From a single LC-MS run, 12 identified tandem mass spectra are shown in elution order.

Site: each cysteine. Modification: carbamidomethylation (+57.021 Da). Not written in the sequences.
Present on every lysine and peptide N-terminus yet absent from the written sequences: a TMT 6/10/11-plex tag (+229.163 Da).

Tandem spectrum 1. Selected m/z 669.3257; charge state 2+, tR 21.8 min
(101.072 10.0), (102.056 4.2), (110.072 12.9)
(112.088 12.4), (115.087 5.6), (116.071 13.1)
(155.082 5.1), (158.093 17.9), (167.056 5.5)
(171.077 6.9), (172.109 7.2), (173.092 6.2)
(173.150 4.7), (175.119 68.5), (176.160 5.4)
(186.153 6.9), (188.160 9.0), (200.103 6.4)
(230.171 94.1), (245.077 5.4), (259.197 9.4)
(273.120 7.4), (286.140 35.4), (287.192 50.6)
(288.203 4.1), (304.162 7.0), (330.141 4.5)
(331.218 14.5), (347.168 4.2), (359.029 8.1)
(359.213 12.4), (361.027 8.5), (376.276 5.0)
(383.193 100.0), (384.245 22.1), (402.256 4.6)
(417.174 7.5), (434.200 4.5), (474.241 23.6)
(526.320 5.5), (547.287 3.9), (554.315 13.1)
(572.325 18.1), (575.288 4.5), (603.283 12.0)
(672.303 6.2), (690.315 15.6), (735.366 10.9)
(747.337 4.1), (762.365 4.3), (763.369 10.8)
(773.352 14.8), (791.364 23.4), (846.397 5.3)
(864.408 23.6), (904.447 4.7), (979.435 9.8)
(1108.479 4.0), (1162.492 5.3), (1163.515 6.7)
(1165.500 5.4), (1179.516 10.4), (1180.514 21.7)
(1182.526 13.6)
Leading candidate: EDESTISGDR, 99%
Modifications: only the fixed ones; Precursor error: +4.4 ppm; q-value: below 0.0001
Assigned peaks: 102.056 -> imm E, 112.088 -> imm R-NH3, 158.093 -> y1-NH3, 175.119 -> y1, 230.171 -> intact tag, 273.120 -> y2-NH3, 330.141 -> y3-NH3, 331.218 -> a1, 347.168 -> y3, 359.213 -> b1, 417.174 -> y4-NH3, 434.200 -> y4, 474.241 -> b2, 547.287 -> y5, 575.288 -> a3, 603.283 -> b3, 672.303 -> b4-H2O, 690.315 -> b4, 735.366 -> y7, 763.369 -> a5, 773.352 -> b5-H2O, 791.364 -> b5, 846.397 -> y8-H2O, 864.408 -> y8, 904.447 -> b6, 979.435 -> y9

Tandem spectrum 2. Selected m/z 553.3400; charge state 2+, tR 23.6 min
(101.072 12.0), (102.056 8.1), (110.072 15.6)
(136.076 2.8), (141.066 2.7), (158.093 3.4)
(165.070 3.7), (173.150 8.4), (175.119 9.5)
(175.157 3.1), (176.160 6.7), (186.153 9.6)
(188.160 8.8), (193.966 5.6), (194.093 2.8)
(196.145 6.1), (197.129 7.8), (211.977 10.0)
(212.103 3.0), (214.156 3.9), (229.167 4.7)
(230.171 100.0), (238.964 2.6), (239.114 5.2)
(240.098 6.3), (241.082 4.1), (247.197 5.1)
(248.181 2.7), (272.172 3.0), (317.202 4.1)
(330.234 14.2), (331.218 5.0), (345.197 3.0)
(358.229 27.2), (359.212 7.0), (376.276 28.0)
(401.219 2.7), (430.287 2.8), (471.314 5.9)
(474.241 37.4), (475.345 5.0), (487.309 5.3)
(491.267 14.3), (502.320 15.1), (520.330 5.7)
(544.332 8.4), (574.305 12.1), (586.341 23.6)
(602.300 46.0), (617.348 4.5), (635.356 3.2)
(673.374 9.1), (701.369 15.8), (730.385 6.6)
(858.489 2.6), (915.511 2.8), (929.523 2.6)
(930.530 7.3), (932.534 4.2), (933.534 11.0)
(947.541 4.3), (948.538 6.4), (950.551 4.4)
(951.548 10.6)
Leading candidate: GALDSGK, 90%
Modifications: only the fixed ones; Precursor error: +9.9 ppm; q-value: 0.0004
Assigned peaks: 230.171 -> intact tag, 330.234 -> a2, 358.229 -> b2, 376.276 -> y1, 471.314 -> b3, 502.320 -> y3-H2O, 520.330 -> y3, 544.332 -> prec-H2O++, 586.341 -> b4, 617.348 -> y4-H2O, 635.356 -> y4, 673.374 -> b5

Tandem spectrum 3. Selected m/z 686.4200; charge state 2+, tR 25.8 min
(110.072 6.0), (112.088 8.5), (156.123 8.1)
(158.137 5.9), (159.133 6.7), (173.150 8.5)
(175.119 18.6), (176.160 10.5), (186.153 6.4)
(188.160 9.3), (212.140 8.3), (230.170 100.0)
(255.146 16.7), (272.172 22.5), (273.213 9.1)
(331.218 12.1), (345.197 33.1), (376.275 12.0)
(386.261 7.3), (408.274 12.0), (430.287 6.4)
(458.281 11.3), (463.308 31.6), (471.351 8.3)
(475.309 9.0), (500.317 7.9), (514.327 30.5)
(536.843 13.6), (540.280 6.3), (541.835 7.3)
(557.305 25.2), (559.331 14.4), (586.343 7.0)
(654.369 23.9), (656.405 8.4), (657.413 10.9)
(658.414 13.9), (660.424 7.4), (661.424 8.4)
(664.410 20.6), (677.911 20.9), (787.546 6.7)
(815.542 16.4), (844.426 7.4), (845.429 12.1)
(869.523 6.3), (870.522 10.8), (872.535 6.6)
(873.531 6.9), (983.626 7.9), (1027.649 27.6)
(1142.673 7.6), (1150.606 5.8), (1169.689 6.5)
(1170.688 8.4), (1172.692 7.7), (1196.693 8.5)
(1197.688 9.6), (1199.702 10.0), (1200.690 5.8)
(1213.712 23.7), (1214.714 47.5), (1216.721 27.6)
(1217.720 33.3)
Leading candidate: DLKPSTPR, 90%
Modifications: only the fixed ones; Precursor error: -2.4 ppm; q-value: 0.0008
Assigned peaks: 112.088 -> imm R-NH3, 175.119 -> y1, 230.170 -> intact tag, 255.146 -> y2-NH3, 272.172 -> y2, 345.197 -> b1, 430.287 -> a2, 458.281 -> b2, 500.317 -> b5++, 514.327 -> y7++, 540.280 -> y5-NH3, 541.835 -> b6-H2O++, 557.305 -> y5, 677.911 -> prec-NH3++, 787.546 -> a3, 815.542 -> b3, 1027.649 -> y7

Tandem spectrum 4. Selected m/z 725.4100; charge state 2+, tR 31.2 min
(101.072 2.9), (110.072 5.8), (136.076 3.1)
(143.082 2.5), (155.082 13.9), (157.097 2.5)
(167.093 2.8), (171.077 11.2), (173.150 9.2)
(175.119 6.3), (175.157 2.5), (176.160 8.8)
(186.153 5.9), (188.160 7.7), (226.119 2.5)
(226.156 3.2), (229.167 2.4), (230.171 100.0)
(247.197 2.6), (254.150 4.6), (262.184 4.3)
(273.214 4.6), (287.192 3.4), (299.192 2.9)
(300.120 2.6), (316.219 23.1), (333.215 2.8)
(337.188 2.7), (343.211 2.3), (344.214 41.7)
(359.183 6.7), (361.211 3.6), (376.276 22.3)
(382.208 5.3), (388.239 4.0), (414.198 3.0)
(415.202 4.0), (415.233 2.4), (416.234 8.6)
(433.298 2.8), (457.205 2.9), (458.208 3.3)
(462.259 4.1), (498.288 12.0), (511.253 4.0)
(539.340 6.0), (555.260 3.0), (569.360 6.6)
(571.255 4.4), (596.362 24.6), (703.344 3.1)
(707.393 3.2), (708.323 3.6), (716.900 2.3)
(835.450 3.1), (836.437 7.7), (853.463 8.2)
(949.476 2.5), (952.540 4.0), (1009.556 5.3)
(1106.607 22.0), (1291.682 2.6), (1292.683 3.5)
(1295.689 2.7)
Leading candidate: NPGVQEGYK, 99%
Modifications: only the fixed ones; Precursor error: +1.7 ppm; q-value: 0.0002
Assigned peaks: 101.072 -> imm Q, 136.076 -> imm Y, 230.171 -> intact tag, 254.150 -> int PGV, 316.219 -> a1, 344.214 -> b1, 376.276 -> y1, 382.208 -> int PGVQ, 414.198 -> int GVQE, 498.288 -> b3, 511.253 -> int PGVQE, 539.340 -> y2, 596.362 -> y3, 707.393 -> y4-H2O, 716.900 -> prec-NH3++, 835.450 -> y5-H2O, 853.463 -> y5, 952.540 -> y6, 1009.556 -> y7, 1106.607 -> y8

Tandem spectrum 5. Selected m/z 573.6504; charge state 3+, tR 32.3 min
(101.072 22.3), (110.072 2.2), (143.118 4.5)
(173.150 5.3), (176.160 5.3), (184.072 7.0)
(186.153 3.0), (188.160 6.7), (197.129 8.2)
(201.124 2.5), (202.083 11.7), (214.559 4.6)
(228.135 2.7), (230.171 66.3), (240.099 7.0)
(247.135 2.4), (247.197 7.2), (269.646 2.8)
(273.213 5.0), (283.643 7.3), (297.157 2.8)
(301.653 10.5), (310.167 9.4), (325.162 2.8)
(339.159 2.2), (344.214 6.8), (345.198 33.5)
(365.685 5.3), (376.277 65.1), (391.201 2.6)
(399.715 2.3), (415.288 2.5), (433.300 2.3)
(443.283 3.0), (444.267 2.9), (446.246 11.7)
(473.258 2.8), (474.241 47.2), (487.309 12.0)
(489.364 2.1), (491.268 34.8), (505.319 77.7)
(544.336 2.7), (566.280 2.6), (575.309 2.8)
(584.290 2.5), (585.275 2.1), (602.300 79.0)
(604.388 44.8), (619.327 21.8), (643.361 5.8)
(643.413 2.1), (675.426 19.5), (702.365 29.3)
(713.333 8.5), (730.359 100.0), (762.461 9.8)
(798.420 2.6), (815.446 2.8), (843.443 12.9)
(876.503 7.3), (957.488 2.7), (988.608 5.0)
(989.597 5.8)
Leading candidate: DEQQINSAVEK, 99%
Modifications: only the fixed ones; Precursor error: +2.4 ppm; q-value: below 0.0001
Assigned peaks: 101.072 -> imm Q, 184.072 -> int NS-H2O, 202.083 -> int NS, 228.135 -> int IN, 230.171 -> intact tag, 345.198 -> b1, 376.277 -> y1, 446.246 -> a2, 474.241 -> b2, 487.309 -> y2-H2O, 505.319 -> y2, 584.290 -> b3-H2O, 585.275 -> b3-NH3, 602.300 -> b3, 604.388 -> y3, 675.426 -> y4, 702.365 -> a4, 713.333 -> b4-NH3, 730.359 -> b4, 762.461 -> y5, 815.446 -> a5, 843.443 -> b5, 876.503 -> y6, 957.488 -> b6

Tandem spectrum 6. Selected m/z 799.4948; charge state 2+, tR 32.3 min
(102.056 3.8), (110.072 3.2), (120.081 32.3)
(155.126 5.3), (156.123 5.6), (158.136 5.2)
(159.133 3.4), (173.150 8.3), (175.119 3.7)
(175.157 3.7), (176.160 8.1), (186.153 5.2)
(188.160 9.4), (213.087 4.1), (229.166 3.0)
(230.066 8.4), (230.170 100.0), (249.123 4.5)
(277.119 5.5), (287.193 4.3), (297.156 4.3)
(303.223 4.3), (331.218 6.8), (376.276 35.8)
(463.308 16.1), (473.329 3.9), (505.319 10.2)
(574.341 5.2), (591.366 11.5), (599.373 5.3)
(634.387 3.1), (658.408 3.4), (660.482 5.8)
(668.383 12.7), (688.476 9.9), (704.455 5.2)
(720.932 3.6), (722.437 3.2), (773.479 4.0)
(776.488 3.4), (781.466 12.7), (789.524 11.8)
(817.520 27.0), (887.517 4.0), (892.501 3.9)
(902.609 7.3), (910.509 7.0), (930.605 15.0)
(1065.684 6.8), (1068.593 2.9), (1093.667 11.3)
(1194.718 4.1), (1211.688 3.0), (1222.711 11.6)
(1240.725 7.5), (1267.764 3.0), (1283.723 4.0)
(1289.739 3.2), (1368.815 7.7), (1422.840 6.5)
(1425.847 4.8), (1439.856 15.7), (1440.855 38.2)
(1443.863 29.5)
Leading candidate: TKELYEK, 99%
Modifications: only the fixed ones; Precursor error: +3.4 ppm; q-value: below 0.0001
Assigned peaks: 102.056 -> imm E, 230.170 -> intact tag, 303.223 -> a1, 331.218 -> b1, 376.276 -> y1, 505.319 -> y2, 634.387 -> y6++, 660.482 -> a2, 668.383 -> y3, 688.476 -> b2, 781.466 -> y4, 789.524 -> a3, 817.520 -> b3, 892.501 -> y5-H2O, 902.609 -> a4, 910.509 -> y5, 930.605 -> b4, 1093.667 -> b5, 1194.718 -> a6, 1222.711 -> b6, 1267.764 -> y6

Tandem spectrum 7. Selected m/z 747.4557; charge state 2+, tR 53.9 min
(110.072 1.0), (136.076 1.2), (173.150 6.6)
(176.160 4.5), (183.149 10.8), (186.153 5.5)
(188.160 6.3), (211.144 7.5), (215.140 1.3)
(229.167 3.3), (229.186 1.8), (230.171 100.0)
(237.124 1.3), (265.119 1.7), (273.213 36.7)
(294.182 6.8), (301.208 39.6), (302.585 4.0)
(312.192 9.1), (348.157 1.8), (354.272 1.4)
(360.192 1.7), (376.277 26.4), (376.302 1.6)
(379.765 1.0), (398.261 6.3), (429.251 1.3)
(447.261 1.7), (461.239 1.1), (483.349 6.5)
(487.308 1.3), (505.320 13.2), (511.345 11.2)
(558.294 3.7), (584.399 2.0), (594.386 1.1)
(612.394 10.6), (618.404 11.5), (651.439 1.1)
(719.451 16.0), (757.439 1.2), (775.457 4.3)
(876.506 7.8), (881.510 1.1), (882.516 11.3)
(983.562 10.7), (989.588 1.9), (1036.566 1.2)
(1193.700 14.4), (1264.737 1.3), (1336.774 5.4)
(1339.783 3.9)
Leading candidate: APLTYTLEK, 99%
Modifications: only the fixed ones; Precursor error: +4.1 ppm; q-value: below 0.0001
Assigned peaks: 136.076 -> imm Y, 183.149 -> int PL-CO, 211.144 -> int PL, 215.140 -> int LT, 230.171 -> intact tag, 237.124 -> int TY-CO, 265.119 -> int TY, 273.213 -> a1, 294.182 -> int PLT-H2O, 301.208 -> b1, 312.192 -> int PLT, 376.277 -> y1, 398.261 -> b2, 483.349 -> a3, 487.308 -> y2-H2O, 505.320 -> y2, 511.345 -> b3, 584.399 -> a4, 594.386 -> b4-H2O, 612.394 -> b4, 618.404 -> y3, 719.451 -> y4, 757.439 -> b5-H2O, 775.457 -> b5, 876.506 -> b6, 882.516 -> y5, 983.562 -> y6, 989.588 -> b7, 1193.700 -> y8

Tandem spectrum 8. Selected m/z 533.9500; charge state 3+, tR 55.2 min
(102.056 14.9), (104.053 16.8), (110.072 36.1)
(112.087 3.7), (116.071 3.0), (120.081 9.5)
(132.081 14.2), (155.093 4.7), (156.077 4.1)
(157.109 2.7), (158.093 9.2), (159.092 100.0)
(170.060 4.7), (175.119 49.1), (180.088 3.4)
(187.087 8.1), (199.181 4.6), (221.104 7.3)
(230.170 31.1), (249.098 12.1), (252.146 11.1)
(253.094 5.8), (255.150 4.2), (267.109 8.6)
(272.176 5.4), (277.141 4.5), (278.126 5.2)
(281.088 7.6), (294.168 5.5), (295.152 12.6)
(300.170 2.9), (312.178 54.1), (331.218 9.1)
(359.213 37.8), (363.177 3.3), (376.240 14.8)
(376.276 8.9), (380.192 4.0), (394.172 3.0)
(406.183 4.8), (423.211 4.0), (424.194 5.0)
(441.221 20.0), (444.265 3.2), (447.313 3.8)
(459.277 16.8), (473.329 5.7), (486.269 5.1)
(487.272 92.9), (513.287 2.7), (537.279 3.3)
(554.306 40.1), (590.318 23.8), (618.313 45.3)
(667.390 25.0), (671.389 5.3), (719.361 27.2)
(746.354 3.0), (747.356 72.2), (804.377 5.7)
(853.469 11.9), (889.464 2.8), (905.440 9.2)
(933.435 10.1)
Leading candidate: EQMEWLIEHR, 90%
Modifications: only the fixed ones; Precursor error: +12.7 ppm; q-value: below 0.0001
Assigned peaks: 102.056 -> imm E, 104.053 -> imm M, 110.072 -> imm H, 112.087 -> imm R-NH3, 157.109 -> y1-H2O, 158.093 -> y1-NH3, 159.092 -> imm W, 175.119 -> y1, 230.170 -> intact tag, 249.098 -> int EH-H2O, 267.109 -> int EH, 272.176 -> int WL-CO, 294.168 -> y2-H2O, 295.152 -> y2-NH3, 300.170 -> int WL, 312.178 -> y2, 331.218 -> a1, 359.213 -> b1, 380.192 -> int IEH, 423.211 -> y3-H2O, 424.194 -> y3-NH3, 441.221 -> y3, 459.277 -> a2, 487.272 -> b2, 537.279 -> y4-NH3, 554.306 -> y4, 590.318 -> a3, 618.313 -> b3, 667.390 -> y5, 719.361 -> a4, 747.356 -> b4, 853.469 -> y6, 905.440 -> a5, 933.435 -> b5

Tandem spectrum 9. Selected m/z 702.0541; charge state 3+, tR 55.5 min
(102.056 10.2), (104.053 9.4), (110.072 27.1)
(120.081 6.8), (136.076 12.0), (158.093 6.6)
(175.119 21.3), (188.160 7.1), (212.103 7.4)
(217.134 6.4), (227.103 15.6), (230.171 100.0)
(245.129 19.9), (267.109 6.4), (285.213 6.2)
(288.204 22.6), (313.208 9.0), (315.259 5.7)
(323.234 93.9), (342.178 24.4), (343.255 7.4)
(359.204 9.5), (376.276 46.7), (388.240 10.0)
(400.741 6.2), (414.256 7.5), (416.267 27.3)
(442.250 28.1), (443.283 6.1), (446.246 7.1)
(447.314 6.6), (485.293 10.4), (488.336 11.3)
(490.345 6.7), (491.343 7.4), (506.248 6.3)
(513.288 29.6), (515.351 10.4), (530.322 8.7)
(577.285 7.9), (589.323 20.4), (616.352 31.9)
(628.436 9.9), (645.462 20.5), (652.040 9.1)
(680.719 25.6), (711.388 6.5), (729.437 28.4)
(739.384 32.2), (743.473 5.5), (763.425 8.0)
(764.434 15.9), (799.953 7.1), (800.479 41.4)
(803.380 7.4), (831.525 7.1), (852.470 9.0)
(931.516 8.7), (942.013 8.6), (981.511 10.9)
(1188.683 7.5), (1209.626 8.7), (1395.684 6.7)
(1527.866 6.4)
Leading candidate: M[Oxidation]EAPEIELDADLRK, 99%
Modifications: oxidation on M1; Precursor error: +5.6 ppm; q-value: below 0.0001
Assigned peaks: 102.056 -> imm E, 104.053 -> imm M, 230.171 -> intact tag, 323.234 -> y3++, 376.276 -> y1, 416.267 -> y5++, 442.250 -> b2-CH4SO, 506.248 -> b2, 513.288 -> b3-CH4SO, 515.351 -> y2-NH3, 530.322 -> y7++, 577.285 -> b3, 628.436 -> y3-NH3, 645.462 -> y3, 680.719 -> prec-CH4SO+++, 739.384 -> b5-CH4SO, 764.434 -> y11++, 799.953 -> y12++, 803.380 -> b5, 831.525 -> y5, 852.470 -> b6-CH4SO, 981.511 -> b7-CH4SO, 1188.683 -> y8, 1209.626 -> b9-CH4SO, 1395.684 -> b11-CH4SO, 1527.866 -> y11

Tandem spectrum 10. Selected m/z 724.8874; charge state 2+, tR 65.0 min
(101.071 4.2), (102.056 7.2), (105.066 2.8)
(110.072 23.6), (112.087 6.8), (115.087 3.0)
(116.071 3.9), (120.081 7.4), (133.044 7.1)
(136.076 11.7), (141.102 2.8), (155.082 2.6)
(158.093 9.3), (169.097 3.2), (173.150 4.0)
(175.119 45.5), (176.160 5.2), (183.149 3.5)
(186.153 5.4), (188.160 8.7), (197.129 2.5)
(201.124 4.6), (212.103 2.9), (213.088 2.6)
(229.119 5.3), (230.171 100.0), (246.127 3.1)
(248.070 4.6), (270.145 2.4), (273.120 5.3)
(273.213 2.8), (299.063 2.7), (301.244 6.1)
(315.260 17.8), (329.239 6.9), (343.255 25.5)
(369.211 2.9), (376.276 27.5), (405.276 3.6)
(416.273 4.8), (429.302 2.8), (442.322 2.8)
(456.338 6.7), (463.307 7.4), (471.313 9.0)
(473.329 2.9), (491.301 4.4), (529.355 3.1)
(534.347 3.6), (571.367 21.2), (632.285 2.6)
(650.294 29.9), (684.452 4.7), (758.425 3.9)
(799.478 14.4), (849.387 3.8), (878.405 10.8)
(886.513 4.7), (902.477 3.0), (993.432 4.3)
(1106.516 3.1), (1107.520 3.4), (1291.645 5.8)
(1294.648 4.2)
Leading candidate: LIDLDSCIDR, 99%
Modifications: only the fixed ones; Precursor error: +4.1 ppm; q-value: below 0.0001
Assigned peaks: 112.087 -> imm R-NH3, 133.044 -> imm C(cam), 158.093 -> y1-NH3, 175.119 -> y1, 230.171 -> intact tag, 273.120 -> y2-NH3, 315.260 -> a1, 343.255 -> b1, 456.338 -> b2, 571.367 -> b3, 632.285 -> y5-H2O, 650.294 -> y5, 684.452 -> b4, 799.478 -> b5, 878.405 -> y7, 886.513 -> b6, 993.432 -> y8, 1106.516 -> y9, 1107.520 -> y9 M+1

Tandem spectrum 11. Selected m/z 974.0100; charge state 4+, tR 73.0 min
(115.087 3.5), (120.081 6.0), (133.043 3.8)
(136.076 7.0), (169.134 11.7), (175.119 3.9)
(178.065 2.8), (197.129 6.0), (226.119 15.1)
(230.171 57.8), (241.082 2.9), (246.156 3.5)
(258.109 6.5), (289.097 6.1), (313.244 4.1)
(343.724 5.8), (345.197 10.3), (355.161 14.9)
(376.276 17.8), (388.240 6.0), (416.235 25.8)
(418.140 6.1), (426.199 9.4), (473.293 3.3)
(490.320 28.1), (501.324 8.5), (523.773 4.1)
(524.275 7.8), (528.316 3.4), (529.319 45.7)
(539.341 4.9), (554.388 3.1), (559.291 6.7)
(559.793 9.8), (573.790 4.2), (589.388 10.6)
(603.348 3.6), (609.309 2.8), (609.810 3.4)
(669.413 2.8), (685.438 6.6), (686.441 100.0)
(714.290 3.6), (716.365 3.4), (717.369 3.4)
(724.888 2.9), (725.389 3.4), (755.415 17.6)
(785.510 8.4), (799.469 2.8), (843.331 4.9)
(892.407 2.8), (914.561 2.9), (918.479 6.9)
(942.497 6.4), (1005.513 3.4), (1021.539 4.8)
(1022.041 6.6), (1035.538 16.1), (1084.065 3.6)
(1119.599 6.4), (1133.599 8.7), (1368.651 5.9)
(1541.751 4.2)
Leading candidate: DALPEYSTFDVNMKPVPQEACQEVPVNK, 99%
Modifications: only the fixed ones; Precursor error: +2.9 ppm; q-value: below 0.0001
Assigned peaks: 120.081 -> imm F, 133.043 -> imm C(cam), 136.076 -> imm Y, 169.134 -> int PV-CO, 197.129 -> int PV, 226.119 -> int PQ, 230.171 -> intact tag, 258.109 -> int QE, 289.097 -> int CQ, 343.724 -> y4++, 345.197 -> b1, 355.161 -> int PQE, 376.276 -> y1, 388.240 -> a2, 416.235 -> b2, 418.140 -> int CQE, 426.199 -> int PQEA, 473.293 -> y2-NH3, 490.320 -> y2, 501.324 -> a3, 529.319 -> b3, 554.388 -> int KPV, 589.388 -> y3, 603.348 -> int NMK, 669.413 -> y4-NH3, 686.441 -> y4, 714.290 -> int PQEACQ, 755.415 -> b5, 785.510 -> y5, 914.561 -> y6, 918.479 -> b6, 1005.513 -> b7, 1035.538 -> b14++, 1084.065 -> b15++, 1133.599 -> b16++, 1368.651 -> b10

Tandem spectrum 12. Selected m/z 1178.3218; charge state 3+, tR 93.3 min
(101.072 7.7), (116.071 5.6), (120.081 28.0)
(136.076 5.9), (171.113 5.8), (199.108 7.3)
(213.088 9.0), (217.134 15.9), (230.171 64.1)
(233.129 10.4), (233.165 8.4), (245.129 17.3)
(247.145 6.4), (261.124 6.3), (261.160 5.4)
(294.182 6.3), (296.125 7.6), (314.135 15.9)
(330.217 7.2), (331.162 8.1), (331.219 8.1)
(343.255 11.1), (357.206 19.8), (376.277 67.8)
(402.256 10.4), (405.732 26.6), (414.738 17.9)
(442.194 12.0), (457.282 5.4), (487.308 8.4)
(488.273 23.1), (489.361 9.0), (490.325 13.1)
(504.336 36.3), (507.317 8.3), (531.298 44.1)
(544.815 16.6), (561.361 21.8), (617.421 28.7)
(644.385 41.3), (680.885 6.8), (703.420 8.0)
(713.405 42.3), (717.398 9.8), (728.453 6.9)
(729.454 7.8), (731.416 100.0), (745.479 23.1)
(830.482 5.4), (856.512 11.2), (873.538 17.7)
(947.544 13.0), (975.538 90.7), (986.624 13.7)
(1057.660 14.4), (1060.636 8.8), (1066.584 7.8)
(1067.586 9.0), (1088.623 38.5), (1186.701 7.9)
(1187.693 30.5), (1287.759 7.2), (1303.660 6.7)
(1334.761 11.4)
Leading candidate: TAELSPFIVFIAPTDQGTQTEALQQLQK, 99%
Modifications: only the fixed ones; Precursor error: +5.8 ppm; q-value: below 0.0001
Assigned peaks: 101.072 -> imm Q, 120.081 -> imm F, 171.113 -> int PT-CO, 199.108 -> int PT, 217.134 -> int PF-CO, 230.171 -> intact tag, 233.165 -> int FI-CO, 245.129 -> int PF, 247.145 -> int VF, 261.160 -> int FI, 296.125 -> int PTD-H2O, 314.135 -> int PTD, 331.162 -> int TQT, 331.219 -> b1, 376.277 -> y1, 402.256 -> b2, 442.194 -> int PTDQ, 457.282 -> int PFIV, 487.308 -> y2-NH3, 504.336 -> y2, 531.298 -> b3, 617.421 -> y3, 644.385 -> b4, 703.420 -> a5, 713.405 -> b5-H2O, 728.453 -> y4-NH3, 731.416 -> b5, 745.479 -> y4, 856.512 -> y5-NH3, 873.538 -> y5, 947.544 -> a7, 975.538 -> b7, 986.624 -> y6, 1057.660 -> y7, 1088.623 -> b8, 1186.701 -> y8, 1187.693 -> b9, 1287.759 -> y9, 1334.761 -> b10

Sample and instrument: The sample was taken from Mus musculus. Protease: trypsin. What were the spectra measured on? Q Exactive HF.